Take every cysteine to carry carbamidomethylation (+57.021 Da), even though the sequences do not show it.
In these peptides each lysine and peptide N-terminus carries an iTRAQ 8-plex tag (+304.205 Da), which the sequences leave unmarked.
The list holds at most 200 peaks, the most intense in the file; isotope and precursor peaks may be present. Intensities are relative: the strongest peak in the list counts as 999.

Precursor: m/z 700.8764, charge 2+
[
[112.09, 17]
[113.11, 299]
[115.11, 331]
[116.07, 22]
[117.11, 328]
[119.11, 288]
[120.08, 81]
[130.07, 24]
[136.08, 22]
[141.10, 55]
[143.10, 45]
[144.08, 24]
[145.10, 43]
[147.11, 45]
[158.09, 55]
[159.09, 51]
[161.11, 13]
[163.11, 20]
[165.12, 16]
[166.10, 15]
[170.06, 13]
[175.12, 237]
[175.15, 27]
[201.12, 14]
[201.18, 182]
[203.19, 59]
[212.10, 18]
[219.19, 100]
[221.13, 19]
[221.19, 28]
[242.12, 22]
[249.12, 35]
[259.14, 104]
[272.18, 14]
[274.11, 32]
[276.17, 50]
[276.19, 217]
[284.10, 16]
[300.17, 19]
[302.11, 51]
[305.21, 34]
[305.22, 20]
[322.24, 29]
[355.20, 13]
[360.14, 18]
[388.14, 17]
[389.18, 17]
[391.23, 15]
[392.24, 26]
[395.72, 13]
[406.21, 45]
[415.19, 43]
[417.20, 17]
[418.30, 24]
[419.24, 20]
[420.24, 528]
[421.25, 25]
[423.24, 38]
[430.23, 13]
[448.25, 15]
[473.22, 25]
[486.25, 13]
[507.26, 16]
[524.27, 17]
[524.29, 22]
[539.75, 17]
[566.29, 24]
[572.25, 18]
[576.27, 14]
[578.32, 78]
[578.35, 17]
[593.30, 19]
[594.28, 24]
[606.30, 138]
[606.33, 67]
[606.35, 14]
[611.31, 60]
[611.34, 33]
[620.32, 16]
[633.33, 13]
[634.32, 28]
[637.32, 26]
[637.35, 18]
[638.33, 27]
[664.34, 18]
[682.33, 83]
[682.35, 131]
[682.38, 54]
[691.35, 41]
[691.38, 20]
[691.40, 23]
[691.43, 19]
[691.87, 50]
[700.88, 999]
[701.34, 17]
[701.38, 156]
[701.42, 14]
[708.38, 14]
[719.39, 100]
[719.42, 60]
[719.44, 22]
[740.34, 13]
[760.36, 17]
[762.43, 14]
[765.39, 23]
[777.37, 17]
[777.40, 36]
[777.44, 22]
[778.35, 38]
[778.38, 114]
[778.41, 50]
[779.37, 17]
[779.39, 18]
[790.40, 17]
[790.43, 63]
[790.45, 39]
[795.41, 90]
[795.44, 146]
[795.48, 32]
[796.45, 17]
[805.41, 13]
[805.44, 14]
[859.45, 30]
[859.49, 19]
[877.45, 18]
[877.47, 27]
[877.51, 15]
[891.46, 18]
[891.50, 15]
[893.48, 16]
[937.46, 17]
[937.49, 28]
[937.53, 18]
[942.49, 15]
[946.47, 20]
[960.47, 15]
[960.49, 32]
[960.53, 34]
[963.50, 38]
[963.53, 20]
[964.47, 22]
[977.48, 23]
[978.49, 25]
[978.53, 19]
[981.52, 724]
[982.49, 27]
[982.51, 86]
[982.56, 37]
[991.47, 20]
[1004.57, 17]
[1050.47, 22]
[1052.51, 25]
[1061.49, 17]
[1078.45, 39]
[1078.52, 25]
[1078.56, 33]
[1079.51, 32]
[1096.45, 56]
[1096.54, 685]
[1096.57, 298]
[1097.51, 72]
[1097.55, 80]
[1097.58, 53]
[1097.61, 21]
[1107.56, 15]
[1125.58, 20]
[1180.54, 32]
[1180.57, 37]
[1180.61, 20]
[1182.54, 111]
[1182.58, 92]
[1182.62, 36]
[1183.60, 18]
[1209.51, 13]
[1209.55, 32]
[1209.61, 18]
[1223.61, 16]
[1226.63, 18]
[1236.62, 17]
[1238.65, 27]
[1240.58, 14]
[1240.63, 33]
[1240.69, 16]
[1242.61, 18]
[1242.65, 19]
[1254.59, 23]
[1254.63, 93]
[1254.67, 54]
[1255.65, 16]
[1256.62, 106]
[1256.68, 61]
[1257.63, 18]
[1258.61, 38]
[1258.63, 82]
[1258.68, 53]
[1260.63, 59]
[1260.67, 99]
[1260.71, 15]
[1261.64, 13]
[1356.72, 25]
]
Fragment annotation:
| m/z | ion |
|---|---|
| 175.12 | y1 |
| 276.17 | y2 |
| 423.24 | y3 |
| 524.29 | y4 |
| 611.31 | y5 |
| 682.35 | y6 |
| 795.44 | y7 |
| 981.52 | y8 |
| 420.24 | b1 |
| 606.33 | b2 |
| 719.39 | b3 |
| 790.43 | b4 |
| 877.47 | b5 |
| 978.53 | b6 |
| 1125.58 | b7 |
| 1226.63 | b8 |
| 158.09 | y1-NH3 |
| 259.14 | y2-NH3 |
| 406.21 | y3-NH3 |
| 507.26 | y4-NH3 |
| 593.30 | y5-H2O |
| 594.28 | y5-NH3 |
| 664.34 | y6-H2O |
| 777.44 | y7-H2O |
| 778.41 | y7-NH3 |
| 963.50 | y8-H2O |
| 964.47 | y8-NH3 |
| 859.45 | b5-H2O |
| 1107.56 | b7-H2O |
| 392.24 | a1 |
| 578.32 | a2 |
| 691.40 | a3 |
| 691.87 | precursor-H2O²⁺ |
| 700.88 | precursor²⁺ |
| 112.09 | immonium R-NH3 |
| 113.11 | tag reporter |
| 115.11 | tag reporter |
| 117.11 | tag reporter |
| 119.11 | tag reporter |
| 421.25 | b1 iso1 |
| 701.38 | precursor²⁺ iso1 |
| 796.45 | y7 iso1 |
Top hit: DWLASTFTR
How sure: high, 99%
Modifications: only the fixed ones; Theoretical neutral mass: 1399.7403 Da; Mass error: -1.4 ppm; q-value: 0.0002; Observed mass: 1399.738 Da; Residues whose order the peaks leave open: none

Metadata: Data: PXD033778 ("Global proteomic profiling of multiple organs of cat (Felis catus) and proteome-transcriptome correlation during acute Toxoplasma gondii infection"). The specimen is from Felis catus. Sample conditions: time: 7 days post-infection. The proteins had been digested by trypsin. The instrument in this experiment was TripleTOF 5600.